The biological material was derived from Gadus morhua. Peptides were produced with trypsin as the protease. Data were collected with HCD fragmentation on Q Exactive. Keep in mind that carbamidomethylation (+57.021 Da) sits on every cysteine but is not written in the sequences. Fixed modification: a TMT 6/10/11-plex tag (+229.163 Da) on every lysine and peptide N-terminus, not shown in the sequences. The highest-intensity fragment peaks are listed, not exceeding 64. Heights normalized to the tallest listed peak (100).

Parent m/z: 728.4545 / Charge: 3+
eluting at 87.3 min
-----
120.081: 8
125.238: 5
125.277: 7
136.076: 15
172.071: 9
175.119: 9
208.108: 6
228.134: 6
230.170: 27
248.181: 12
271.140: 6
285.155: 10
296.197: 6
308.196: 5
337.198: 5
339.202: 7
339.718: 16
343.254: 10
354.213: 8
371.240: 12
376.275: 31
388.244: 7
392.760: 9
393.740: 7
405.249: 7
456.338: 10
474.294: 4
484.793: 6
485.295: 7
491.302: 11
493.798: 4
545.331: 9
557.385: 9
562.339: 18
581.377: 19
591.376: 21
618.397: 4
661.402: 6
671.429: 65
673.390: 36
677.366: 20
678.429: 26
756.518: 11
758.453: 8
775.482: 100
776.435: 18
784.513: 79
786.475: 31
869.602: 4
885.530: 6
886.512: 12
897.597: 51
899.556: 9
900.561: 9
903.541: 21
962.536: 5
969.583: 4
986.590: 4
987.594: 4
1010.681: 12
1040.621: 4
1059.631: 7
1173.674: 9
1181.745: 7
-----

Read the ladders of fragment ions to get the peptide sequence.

The uncharged mass of the precursor at m/z 728.4545 (3+) is 2182.342 Da.

Beginning at water plus a proton (19.018), read the y ions from the C-terminus:
y1 175.119: +156.101 = R
y3 371.240: +196.121 = a gap, perhaps P + V
y5 581.377: +210.137 = a gap, perhaps L/I + P
y6 678.429: +97.052 = P
y7 775.482: +97.053 = P
y8 903.541: +128.059 = Q
y? 1059.631: +156.090 = a gap, perhaps R, or G + V
y? 1173.674: +114.043 = N
What remains between the final y ion and the whole peptide (MH+)? 1009.67 = a stretch that the mass alone does not identify

Reading from the N-terminal end, the b series starts at a proton (1.007):
b1 343.254: +342.247 = L/I with the terminal +229.16
b2 456.338: +113.084 = L/I
b3 557.385: +101.047 = T
b4 671.429: +114.044 = N
b5 784.513: +113.084 = L/I
b6 897.597: +113.084 = L/I
b7 1010.681: +113.084 = L/I
b9 1181.745: +171.064 = a gap, perhaps G + N

Between the cleavages of b 1181.745 and y 1059.631, by the precursor mass: 57.02 = G
Between the cleavages of b 1181.745 and y 903.541, by the precursor mass: 99.07 = V

Sequence with mass gaps: LLTNLLLNGVQPP[210.137][196.121]R. Mass does not tell L from I, so L stands for either.

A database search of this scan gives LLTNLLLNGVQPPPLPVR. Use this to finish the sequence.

Gap 210.137 -> PL (210.137)
Gap 196.121 -> PV (196.121)
Whole peptide: calculated 2182.340 Da, measured 2182.342.

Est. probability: 0.99
Ions assigned: 775.482 y7, 784.513 b5, 671.429 b4, 897.597 b6, 230.170 cleaved tag, 678.429 y6, 903.541 y8, 581.377 y5, 339.718 y6(2+), 371.240 y3, 886.512 y8-NH3, 1010.681 b7, 756.518 a5, 456.338 b2, 343.254 b1, 285.155 LNG internal, 172.071 NG internal, 1173.674 y11, 175.119 y1, 557.385 b3, 758.453 y7-NH3, 354.213 y3-NH3, 1059.631 y10, 405.249 PPPL internal, 1181.745 b9, 388.244 y7(2+), 661.402 y6-NH3, 228.134 NL internal, 271.140 NGV internal, 308.196 PPL internal, 869.602 a6
Likely co-fragmented peptide: MLAQLISAYSVVDADK/3 at m/z 728.08, with 376.275 y1, 474.294 b2, 491.302 y2, 545.331 b3, 562.339 y3, 673.390 b4, 677.366 y4, 776.435 y5, 786.475 b5, 899.556 b6, 962.536 y7, 986.590 b7